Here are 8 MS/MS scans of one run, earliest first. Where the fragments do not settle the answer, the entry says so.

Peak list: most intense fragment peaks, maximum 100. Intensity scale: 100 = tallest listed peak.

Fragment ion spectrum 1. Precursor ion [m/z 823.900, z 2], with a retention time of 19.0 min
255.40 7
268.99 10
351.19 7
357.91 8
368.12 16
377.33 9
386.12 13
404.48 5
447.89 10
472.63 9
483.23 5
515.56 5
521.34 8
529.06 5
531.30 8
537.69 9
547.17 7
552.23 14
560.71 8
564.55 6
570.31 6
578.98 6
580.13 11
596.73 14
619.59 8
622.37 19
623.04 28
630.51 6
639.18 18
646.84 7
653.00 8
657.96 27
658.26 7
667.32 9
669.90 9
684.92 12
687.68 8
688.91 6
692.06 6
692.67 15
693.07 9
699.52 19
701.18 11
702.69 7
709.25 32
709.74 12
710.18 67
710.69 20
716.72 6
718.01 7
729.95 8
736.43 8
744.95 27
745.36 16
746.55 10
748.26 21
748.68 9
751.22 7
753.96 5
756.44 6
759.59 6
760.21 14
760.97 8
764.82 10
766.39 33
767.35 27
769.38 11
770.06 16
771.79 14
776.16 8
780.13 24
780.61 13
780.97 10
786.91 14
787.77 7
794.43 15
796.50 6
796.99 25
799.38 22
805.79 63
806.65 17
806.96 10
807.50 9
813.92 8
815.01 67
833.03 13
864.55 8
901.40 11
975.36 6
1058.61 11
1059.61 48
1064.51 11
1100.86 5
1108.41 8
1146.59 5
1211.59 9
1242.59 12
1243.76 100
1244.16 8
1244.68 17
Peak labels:
386.12  b5-H2O
483.23  b6-H2O
547.17  y5
570.31  b7-H2O
622.37  y12²⁺
657.96  y13²⁺
667.32  b8-H2O
744.95  y15²⁺
780.61  y16²⁺
815.01  precursor-H2O²⁺
901.40  b10
1059.61  y10
1146.59  y11
1243.76  y12
Call: SASSAPSPSQ[Deamidated]AKPSSEK
Conf.: 95%
Backbone bonds with an ion: 8 of 16; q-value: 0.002; Residues the ladder does not order: P8-Q10, A11-K12, P13-K17

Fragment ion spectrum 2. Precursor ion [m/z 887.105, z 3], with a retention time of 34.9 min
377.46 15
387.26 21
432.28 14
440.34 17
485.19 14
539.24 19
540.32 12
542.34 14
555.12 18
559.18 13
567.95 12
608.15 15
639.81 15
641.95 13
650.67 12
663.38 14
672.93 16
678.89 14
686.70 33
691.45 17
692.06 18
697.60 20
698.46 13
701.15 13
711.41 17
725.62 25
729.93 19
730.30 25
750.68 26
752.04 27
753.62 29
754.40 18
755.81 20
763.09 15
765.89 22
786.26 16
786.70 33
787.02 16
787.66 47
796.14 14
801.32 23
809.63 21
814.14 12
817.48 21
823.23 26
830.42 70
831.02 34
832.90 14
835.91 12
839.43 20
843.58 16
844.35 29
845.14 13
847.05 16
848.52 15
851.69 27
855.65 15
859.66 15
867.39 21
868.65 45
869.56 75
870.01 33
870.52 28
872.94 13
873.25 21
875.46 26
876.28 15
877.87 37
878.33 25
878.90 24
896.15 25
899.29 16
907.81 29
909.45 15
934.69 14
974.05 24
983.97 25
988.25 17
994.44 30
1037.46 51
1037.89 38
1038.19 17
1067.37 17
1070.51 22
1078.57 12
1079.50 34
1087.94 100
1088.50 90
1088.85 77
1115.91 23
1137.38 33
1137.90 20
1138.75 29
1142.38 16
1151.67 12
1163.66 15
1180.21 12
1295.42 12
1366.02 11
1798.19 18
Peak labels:
485.19  b5
730.30  b8
786.70  y14²⁺
844.35  y15²⁺
907.81  y16²⁺
994.44  y18²⁺
1037.46  y19²⁺
1070.51  b11-H2O
1087.94  y20²⁺
1137.38  y21²⁺
Call: TGNLVTSGN[Deamidated]KDNNASSFTRPTSSFR
Conf.: 30%
Other contenders: TGNLVTSGNKDNNASSFTRPTSSFR selected as M+1 (20%); none of these (50%)

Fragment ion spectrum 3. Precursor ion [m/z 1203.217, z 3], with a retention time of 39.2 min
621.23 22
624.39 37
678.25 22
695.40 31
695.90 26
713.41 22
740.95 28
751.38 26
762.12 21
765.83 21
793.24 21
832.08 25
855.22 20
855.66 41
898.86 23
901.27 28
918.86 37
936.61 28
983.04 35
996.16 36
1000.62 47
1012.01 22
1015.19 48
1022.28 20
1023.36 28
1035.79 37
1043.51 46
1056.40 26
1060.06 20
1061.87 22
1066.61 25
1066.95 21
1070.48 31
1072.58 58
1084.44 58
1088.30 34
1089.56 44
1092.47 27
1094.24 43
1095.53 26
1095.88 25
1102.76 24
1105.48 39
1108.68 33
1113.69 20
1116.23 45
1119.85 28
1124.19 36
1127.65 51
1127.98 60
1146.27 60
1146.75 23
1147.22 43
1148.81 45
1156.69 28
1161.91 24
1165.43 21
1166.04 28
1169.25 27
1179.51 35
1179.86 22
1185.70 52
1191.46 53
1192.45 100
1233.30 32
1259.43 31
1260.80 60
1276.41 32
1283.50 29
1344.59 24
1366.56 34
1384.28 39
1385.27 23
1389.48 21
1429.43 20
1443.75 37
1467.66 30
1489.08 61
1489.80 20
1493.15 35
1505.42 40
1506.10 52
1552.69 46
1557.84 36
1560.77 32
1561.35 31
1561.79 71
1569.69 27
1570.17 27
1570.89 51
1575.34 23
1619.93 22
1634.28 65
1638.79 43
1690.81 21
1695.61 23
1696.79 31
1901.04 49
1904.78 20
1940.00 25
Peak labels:
624.39  y5
695.40  y6
765.83  y19³⁺
855.22  b15²⁺
936.61  b16²⁺
1043.51  y9
1127.65  y29³⁺
1185.70  b11
1259.43  y11
1276.41  y22²⁺
1283.50  b22²⁺
1384.28  y24²⁺
1443.75  b13
1493.15  b26²⁺
1506.10  y26²⁺
1569.69  y27²⁺
1638.79  b28²⁺
Call: EVLKQENSEGAQ[Deamidated]EHQYTFTQSEQGYAYENAK
Conf.: 60%
Other contenders: EVLKQENSEGAQEHQYTFTQ[Deamidated]SEQGYAYENAK (10%); EVLKQENSEGAQEHQ[Deamidated]YTFTQSEQGYAYENAK (10%); none of these (20%)

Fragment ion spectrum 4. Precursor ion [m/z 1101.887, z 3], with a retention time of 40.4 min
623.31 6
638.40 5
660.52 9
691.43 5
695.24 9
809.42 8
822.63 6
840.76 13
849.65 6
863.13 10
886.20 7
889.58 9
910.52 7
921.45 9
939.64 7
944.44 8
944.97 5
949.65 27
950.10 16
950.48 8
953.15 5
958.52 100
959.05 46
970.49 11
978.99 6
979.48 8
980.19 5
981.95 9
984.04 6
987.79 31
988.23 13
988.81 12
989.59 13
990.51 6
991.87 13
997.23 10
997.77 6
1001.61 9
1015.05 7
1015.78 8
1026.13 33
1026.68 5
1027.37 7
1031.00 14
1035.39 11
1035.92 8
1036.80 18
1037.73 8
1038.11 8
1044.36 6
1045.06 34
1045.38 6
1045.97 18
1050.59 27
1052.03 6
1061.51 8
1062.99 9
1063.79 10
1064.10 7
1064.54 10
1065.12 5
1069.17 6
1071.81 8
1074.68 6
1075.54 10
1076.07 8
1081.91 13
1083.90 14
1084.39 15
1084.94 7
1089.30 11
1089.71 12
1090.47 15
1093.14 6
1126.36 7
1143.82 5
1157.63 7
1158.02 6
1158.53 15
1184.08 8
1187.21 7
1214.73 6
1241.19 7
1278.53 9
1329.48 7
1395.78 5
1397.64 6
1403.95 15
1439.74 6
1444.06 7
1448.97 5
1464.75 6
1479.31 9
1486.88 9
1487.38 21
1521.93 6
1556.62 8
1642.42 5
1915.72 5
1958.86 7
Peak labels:
691.43  y7
889.58  y19²⁺
989.59  y11
990.51  y11 isotope
1045.06  b19²⁺
1063.79  y31³⁺
1157.63  b21²⁺
1214.73  y13
1278.53  b24²⁺
1397.64  b12
1486.88  b29²⁺
Call: NTARPLSRPQYLQNGSAFSPQPSGGAMASPSK selected as M+1
Conf.: 80%
Other contenders: none of these (20%)

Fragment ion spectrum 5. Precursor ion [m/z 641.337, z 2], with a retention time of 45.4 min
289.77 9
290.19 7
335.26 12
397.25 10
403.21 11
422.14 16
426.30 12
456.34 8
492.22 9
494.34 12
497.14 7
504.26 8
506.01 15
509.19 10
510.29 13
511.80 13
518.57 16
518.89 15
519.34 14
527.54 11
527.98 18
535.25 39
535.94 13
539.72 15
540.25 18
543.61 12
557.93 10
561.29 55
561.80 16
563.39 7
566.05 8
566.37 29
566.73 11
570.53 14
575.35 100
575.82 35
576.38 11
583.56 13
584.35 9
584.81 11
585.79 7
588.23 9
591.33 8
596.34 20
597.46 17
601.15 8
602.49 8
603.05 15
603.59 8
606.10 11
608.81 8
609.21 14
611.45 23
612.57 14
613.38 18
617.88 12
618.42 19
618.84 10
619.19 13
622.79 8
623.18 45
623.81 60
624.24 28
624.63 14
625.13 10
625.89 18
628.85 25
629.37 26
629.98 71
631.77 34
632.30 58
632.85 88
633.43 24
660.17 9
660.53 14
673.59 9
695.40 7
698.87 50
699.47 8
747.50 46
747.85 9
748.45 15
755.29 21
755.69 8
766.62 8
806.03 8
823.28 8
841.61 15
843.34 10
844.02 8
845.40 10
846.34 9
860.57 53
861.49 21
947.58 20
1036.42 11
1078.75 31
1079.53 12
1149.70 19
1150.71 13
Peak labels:
335.26  y3
422.14  y4
494.34  b5
535.25  y5
563.39  a6
575.35  b12²⁺
591.33  b6
632.30  precursor-H2O²⁺
747.50  b8
845.40  y9
860.57  b9
861.49  b9 isotope
947.58  b10
1078.75  b11
1149.70  b12
1150.71  b12 isotope
Call: LSHVGPGVLSMAN
Conf.: 99%
Backbone bonds with an ion: 8 of 12; Taxon: Arabidopsis thaliana; Peptide ends: one end was not made by the enzyme; Residues the ladder does not order: L1-V4, G7-V8

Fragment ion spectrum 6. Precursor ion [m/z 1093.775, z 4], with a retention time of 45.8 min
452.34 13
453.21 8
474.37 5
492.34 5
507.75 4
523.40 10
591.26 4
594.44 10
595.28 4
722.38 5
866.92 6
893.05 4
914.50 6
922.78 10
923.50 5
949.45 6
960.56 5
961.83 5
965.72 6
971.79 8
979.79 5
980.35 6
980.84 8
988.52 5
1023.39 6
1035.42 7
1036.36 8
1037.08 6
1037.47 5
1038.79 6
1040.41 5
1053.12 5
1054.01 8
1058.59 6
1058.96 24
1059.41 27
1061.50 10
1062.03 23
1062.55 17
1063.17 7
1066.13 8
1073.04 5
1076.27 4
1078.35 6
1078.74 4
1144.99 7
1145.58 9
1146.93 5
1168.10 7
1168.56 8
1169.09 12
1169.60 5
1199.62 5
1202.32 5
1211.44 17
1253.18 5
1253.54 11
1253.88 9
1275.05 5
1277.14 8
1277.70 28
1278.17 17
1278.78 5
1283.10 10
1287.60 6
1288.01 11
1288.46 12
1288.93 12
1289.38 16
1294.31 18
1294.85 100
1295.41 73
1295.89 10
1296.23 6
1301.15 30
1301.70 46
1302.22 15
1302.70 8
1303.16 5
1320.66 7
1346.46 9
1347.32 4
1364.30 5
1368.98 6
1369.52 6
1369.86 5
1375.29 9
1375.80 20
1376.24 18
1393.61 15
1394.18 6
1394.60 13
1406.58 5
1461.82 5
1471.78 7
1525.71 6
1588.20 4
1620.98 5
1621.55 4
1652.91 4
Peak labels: no ion series assigned
Call: unassigned

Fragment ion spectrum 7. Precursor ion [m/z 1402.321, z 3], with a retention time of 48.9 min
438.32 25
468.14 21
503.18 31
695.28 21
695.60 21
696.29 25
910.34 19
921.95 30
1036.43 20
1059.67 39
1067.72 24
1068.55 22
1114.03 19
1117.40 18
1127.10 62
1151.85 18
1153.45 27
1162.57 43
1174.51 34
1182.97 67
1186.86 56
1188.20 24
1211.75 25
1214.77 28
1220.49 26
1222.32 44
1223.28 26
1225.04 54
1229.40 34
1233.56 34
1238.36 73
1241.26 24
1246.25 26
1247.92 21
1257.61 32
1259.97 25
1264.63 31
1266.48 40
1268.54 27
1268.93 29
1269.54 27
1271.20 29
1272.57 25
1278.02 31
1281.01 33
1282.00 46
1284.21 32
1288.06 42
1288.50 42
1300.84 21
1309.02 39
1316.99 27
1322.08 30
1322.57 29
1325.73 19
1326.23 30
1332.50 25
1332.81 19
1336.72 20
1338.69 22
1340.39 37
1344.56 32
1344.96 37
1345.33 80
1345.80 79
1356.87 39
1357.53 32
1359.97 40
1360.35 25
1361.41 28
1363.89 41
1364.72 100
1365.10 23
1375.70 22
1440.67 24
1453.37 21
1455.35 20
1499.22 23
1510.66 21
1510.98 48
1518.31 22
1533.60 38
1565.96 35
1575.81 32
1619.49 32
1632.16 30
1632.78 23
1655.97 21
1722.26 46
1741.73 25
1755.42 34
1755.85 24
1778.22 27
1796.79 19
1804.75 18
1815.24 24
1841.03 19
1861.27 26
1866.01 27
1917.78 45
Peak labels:
695.28  y5
1182.97  b21²⁺
1222.32  y22²⁺
1241.26  y33³⁺
1257.61  y23²⁺
1322.08  y35³⁺
1325.73  y11 or b24²⁺
1326.23  y24²⁺
1359.97  y36³⁺
1440.67  y12 or b26²⁺
1619.49  b29²⁺
1632.16  y29²⁺
1741.73  y15
1755.85  b32²⁺
1804.75  y32²⁺
1841.03  y16
1861.27  y33²⁺
1917.78  y34²⁺ or b34²⁺
Call: KLENLESEILEQQHAGSIDN[Deamidated]DVSVDDDKNASDYC[Carbamidomethyl]QPK
Conf.: 50%
Other contenders: KLENLESEILEQQHAGSIDNDVSVDDDKNASDYC[Carbamidomethyl]QPK selected as M+1 (20%); none of these (30%)

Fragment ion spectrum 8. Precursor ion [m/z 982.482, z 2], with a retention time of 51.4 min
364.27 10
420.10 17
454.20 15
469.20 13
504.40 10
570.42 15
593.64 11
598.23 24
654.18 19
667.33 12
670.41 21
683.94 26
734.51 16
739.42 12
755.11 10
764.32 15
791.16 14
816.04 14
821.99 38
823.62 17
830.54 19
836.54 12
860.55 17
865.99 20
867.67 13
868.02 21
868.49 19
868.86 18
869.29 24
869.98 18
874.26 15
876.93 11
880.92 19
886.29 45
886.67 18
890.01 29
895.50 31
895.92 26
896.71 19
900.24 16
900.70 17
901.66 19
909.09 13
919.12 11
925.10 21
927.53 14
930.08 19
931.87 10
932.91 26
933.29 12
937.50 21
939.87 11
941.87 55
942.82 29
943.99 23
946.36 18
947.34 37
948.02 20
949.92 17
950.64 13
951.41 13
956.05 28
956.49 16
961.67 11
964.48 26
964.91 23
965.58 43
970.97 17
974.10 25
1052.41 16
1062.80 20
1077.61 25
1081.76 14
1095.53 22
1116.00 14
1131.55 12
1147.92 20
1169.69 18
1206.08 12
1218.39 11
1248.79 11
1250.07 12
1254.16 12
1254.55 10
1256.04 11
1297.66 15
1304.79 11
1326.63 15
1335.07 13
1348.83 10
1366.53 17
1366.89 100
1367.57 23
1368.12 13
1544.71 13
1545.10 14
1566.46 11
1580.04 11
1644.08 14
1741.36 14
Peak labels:
420.10  y4
469.20  b3
598.23  b4
667.33  a5
683.94  y13²⁺
734.51  y7
821.99  y15²⁺
909.09  y16²⁺
1081.76  y10
1131.55  b9
1366.89  y13
1544.71  b13
Call: FC[Propionamide]FEPTSFTVKADSVSK
Conf.: 75%
Other contenders: none of these (25%)

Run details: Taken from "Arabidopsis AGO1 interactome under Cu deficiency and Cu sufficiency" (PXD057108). Sample source (organism): Arabidopsis thaliana. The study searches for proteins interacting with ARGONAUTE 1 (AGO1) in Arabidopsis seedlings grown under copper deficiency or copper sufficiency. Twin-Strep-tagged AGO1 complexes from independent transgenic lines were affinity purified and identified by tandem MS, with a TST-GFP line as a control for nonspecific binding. The sample: strain: Col-0; material: seedlings; time: 12 days growth; extract: Strep-Tactin affinity purification of TST-AGO1 complexes. Digestion: trypsin. Spectra were acquired by CID fragmentation; the instrument was Orbitrap Fusion. Expect fragment mass errors of up to 0.5 m/z.